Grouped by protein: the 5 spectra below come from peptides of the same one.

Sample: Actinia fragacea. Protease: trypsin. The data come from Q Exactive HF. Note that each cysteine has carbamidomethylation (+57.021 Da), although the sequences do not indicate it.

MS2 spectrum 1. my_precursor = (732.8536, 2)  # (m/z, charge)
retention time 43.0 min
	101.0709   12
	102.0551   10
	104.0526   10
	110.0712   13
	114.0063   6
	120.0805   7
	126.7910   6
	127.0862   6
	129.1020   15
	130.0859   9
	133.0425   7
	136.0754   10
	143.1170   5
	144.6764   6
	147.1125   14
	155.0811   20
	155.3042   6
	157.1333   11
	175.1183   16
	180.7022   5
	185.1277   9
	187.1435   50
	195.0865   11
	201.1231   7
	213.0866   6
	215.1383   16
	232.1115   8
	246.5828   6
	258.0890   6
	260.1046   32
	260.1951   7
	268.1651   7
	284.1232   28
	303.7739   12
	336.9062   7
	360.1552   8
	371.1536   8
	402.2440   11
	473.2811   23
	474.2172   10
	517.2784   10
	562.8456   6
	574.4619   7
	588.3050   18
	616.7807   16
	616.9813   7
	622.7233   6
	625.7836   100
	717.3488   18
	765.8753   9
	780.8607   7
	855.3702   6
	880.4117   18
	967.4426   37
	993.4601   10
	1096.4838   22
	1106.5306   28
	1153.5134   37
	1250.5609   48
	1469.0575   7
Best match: TLPGESYEDALNR 0.99
Peak assignments: [(175.12, "y1 +R"), (402.24, "y3 +LN"), (473.28, "y4 +A"), (588.31, "y5 +D"), (717.35, "y6 +E"), (880.41, "y7 +Y"), (967.44, "y8 +S"), (1096.48, "y9 +E"), (1153.51, "y10 +G"), (1250.56, "y11 +P"), (625.78, "y11++"), (215.14, "b2 +TL"), (616.78, "y11-H2O++"), (187.14, "a2"), (127.09, "internal PG-CO"), (155.08, "internal PG"), (157.13, "internal AL-CO"), (185.13, "internal AL"), (268.17, "internal LPG"), (284.12, "internal PGE"), (371.15, "internal PGES"), (102.06, "imm. E"), (136.08, "imm. Y")]

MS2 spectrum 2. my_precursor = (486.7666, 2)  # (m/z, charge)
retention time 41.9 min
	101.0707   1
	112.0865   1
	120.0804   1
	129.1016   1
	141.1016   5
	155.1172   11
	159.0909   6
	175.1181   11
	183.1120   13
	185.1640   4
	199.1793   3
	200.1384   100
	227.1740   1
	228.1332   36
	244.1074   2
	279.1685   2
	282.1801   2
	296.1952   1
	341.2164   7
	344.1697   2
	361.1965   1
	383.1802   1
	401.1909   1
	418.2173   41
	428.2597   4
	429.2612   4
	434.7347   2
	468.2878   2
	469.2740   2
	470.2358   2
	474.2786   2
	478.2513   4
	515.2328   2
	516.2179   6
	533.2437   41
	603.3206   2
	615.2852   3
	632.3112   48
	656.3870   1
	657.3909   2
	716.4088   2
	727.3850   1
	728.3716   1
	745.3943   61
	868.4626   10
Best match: NIIVN[+0.9840]GWR 0.99
Peak assignments: [(175.12, "y1 +R"), (361.20, "y2 +W"), (418.22, "y3 +G"), (533.24, "y4 +N[+0.9840]"), (632.31, "y5 +V"), (745.39, "y6 +I"), (228.13, "b2 +NI"), (341.22, "b3 +I"), (344.17, "y2-NH3"), (401.19, "y3-NH3"), (515.23, "y4-H2O"), (516.22, "y4-NH3"), (615.29, "y5-NH3"), (728.37, "y6-NH3"), (200.14, "a2"), (478.25, "precursor-NH3++"), (199.18, "internal II-CO"), (227.17, "internal II"), (244.11, "internal GW"), (112.09, "imm. R-NH3"), (159.09, "imm. W")]

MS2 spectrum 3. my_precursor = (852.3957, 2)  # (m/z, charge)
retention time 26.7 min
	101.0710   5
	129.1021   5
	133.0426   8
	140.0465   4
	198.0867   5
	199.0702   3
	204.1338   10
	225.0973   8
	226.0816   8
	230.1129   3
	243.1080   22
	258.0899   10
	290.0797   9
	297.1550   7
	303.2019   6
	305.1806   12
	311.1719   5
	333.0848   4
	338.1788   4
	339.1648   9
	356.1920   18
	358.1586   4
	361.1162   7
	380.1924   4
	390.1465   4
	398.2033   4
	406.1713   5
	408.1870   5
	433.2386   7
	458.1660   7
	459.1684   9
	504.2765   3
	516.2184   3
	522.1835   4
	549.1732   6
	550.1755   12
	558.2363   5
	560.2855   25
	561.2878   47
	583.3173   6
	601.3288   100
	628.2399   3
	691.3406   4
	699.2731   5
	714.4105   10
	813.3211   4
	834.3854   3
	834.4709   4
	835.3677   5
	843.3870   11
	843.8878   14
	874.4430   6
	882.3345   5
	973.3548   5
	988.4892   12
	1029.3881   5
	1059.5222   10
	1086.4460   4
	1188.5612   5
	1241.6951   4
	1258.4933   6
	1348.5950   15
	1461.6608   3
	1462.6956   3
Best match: QNICEANCIPAQTGK 0.99
Peak assignments: [(204.13, "y2 +GK"), (305.18, "y3 +T"), (433.24, "y4 +Q"), (504.28, "y5 +A"), (601.33, "y6 +P"), (714.41, "y7 +I"), (874.44, "y8 +C"), (988.49, "y9 +N"), (1059.52, "y10 +A"), (1188.56, "y11 +E"), (1348.60, "y12 +C"), (243.11, "b2 +QN"), (356.19, "b3 +I"), (516.22, "b4 +C"), (129.10, "y1-H2O"), (583.32, "y6-H2O"), (225.10, "b2-H2O"), (226.08, "b2-NH3"), (338.18, "b3-H2O"), (339.16, "b3-NH3"), (628.24, "b5-NH3"), (699.27, "b6-NH3"), (813.32, "b7-NH3"), (973.35, "b8-NH3"), (101.07, "a1"), (843.39, "precursor-H2O++"), (843.89, "precursor-NH3++"), (230.11, "internal QT"), (290.08, "internal CE"), (297.16, "internal PAQ"), (361.12, "internal CEA"), (398.20, "internal PAQT"), (133.04, "imm. C(cam)")]

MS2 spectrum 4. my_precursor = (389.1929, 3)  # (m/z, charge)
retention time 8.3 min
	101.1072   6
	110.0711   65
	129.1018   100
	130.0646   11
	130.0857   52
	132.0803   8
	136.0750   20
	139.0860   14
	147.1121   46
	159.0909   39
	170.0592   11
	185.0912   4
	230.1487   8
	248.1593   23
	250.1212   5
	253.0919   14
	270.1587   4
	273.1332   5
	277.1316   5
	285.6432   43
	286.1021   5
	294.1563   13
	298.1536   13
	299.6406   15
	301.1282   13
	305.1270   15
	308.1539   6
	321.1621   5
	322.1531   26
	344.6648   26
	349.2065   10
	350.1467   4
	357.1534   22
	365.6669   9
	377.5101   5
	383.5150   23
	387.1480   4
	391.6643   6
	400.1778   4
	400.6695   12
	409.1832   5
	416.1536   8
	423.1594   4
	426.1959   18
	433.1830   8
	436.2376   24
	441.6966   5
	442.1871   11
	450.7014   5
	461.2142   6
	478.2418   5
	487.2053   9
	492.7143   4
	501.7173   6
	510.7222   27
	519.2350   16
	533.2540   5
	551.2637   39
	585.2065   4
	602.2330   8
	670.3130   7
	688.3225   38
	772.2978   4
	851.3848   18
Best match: KWYHDSTTK 0.99
Peak assignments: [(147.11, "y1 +K"), (248.16, "y2 +T"), (349.21, "y3 +T"), (436.24, "y4 +S"), (551.26, "y5 +D"), (688.32, "y6 +H"), (344.66, "y6++"), (851.38, "y7 +Y"), (426.20, "y7++"), (519.24, "y8++ +W"), (478.24, "b3 +KWY"), (308.15, "b4++ +H"), (365.67, "b5++ +D"), (409.18, "b6++ +S"), (129.10, "y1-H2O"), (130.09, "y1-NH3"), (230.15, "y2-H2O"), (533.25, "y5-H2O"), (670.31, "y6-H2O"), (510.72, "y8-NH3++"), (298.15, "b2-NH3"), (461.21, "b3-NH3"), (299.64, "b4-NH3++"), (357.15, "b5-NH3++"), (400.18, "b6-H2O++"), (400.67, "b6-NH3++"), (450.70, "b7-H2O++"), (501.72, "b8-NH3++"), (101.11, "a1"), (383.52, "precursor-NH3+++"), (253.09, "internal HD"), (273.13, "internal YH-CO"), (301.13, "internal YH"), (322.15, "internal WY-CO"), (350.15, "internal WY"), (416.15, "internal YHD"), (487.21, "internal WYH"), (602.23, "internal WYHD"), (110.07, "imm. H"), (136.08, "imm. Y"), (159.09, "imm. W")]

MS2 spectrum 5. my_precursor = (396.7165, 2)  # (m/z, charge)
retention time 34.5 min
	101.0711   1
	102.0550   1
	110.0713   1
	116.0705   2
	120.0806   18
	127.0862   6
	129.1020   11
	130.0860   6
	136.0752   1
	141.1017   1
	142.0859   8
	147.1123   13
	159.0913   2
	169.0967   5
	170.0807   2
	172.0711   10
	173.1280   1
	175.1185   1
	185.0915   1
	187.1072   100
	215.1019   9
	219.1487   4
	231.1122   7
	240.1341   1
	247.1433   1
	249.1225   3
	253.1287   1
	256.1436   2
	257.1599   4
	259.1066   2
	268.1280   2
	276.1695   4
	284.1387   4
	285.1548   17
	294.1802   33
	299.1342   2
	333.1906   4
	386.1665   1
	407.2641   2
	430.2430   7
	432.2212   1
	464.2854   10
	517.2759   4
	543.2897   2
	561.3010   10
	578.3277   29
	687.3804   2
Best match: DVNGIFK 0.99
Peak assignments: [(147.11, "y1 +K"), (294.18, "y2 +F"), (407.26, "y3 +I"), (464.29, "y4 +G"), (578.33, "y5 +N"), (215.10, "b2 +DV"), (386.17, "b4 +NG"), (129.10, "y1-H2O"), (130.09, "y1-NH3"), (276.17, "y2-H2O"), (561.30, "y5-NH3"), (187.11, "a2"), (172.07, "internal NG"), (285.15, "internal NGI"), (432.22, "internal NGIF"), (120.08, "imm. F")]

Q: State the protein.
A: Mucin-5AC-like (LOC116293413, A0A6P8HLS4, Actinia tenebrosa).